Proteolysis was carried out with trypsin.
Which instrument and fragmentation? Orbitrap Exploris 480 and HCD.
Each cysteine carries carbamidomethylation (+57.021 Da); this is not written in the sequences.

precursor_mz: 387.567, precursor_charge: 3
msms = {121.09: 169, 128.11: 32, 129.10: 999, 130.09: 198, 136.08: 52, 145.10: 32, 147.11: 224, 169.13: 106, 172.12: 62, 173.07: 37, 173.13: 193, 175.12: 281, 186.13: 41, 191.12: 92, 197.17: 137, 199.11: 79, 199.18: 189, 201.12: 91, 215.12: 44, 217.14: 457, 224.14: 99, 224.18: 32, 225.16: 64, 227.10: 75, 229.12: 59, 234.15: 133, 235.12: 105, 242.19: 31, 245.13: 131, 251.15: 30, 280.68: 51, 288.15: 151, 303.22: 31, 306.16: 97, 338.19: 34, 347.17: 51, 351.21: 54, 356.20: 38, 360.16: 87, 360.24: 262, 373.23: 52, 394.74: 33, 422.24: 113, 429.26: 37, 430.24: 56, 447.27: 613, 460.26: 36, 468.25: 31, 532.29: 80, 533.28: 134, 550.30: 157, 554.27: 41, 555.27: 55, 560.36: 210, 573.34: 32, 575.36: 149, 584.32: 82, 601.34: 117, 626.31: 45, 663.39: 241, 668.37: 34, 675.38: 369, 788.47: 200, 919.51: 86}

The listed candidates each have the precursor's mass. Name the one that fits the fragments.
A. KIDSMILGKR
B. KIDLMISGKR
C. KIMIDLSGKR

Choice C (KIMIDLSGKR). The b and y ion matches total 7 for A, 11 for B and 16 for C.

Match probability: 99%
Fragment assignments:
175.12 y1
224.14 y4++
224.18 b2-H2O
225.16 b2-NH3
242.19 b2
280.68 y5++
303.22 y2
338.19 y6++
356.20 b3-NH3
360.16 MID internal
360.24 y3
373.23 b3
394.74 y7++
429.26 y4-H2O
430.24 y4-NH3
447.27 y4
460.26 y8++
560.36 y5
584.32 b5-NH3
601.34 b5
675.38 y6
788.47 y7
919.51 y8